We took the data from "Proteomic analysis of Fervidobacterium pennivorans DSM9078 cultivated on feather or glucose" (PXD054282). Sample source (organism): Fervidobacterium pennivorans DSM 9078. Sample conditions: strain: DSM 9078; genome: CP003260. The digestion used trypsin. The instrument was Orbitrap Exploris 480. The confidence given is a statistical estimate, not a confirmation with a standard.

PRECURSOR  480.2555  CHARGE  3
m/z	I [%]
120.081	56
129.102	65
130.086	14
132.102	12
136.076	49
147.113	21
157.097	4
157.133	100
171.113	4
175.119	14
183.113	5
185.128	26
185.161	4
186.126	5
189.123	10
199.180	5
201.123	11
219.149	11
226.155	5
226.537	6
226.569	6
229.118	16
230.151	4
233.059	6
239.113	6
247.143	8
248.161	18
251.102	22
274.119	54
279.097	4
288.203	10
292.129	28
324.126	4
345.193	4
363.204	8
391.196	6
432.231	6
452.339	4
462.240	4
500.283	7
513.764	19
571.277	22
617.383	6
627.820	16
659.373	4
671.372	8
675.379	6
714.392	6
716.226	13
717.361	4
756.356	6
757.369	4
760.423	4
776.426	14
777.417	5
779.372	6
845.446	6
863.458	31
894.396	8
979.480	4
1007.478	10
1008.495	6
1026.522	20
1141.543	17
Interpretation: AIIDYSTARAETK
Match confidence: 0.99
Could also be: none found
PTMs: none; Calculated mass: 1437.7464 Da; Error: -1.2 ppm; Explained intensity: 56%; Protein match: Small ribosomal subunit protein uS3 (rpsC, H9UD91)
Assigned peaks: 147.113 [y1 +K]; 248.161 [y2 +T]; 675.379 [y6]; 776.426 [y7 +T]; 863.458 [y8 +S]; 432.231 [y8(2+)]; 1026.522 [y9 +Y]; 513.764 [y9(2+)]; 1141.543 [y10 +D]; 571.277 [y10(2+)]; 627.820 [y11(2+) +I]; 185.128 [b2 +AI]; 129.102 [y1-H2O]; 130.086 [y1-NH3]; 230.151 [y2-H2O]; 845.446 [y8-H2O]; 157.133 [a2]; 201.123 [int. ID-CO]; 229.118 [int. ID]; 251.102 [int. YS]; 279.097 [int. DY]; 136.076 [Imm-Y]